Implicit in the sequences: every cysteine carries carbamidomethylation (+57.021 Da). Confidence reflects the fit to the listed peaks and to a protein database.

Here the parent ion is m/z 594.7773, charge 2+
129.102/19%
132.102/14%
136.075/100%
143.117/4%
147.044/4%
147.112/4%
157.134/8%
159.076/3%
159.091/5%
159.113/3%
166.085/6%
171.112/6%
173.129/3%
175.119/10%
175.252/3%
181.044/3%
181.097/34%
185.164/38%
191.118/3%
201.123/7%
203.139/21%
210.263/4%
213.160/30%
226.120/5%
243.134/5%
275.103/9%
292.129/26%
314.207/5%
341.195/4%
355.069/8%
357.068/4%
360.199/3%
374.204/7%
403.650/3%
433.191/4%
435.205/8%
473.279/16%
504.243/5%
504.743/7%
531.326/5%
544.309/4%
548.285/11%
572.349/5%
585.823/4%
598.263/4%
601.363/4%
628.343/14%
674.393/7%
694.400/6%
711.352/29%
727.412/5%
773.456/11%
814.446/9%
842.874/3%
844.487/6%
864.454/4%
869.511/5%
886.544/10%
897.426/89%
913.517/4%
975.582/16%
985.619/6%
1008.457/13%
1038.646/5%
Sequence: YQWYLMER
Est. probability: 0.99
Modified residues: none
Chemical formula: C56H77N13O14S
Calculated mass: 1187.5434 Da
Mass error: -2.8 ppm
Explained intensity: 42%
Observed mass: 1187.540 Da
Order not shown by the fragments: Y1-Q2, M6-E7
Assignments: 136.08 is imm(Y) | 159.09 is imm(W) | 175.12 is y1 | 275.10 is b2-NH3 | 292.13 is b2 | 435.21 is y3 | 504.24 is y7-H2O^2+ | 548.29 is y4 | 711.35 is y5 | 897.43 is y6 | 1008.46 is y7-NH3

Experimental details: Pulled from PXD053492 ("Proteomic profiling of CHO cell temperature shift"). The sample was taken from Cricetulus griseus. The sample: strain: CHO-K1 (monoclonal antibody producing); material: cells; medium: SFM-II; treatment: temperature shift to 31 °C. Cleavage enzyme: trypsin. Tandem mass spectra were obtained on Orbitrap Eclipse by means of HCD fragmentation.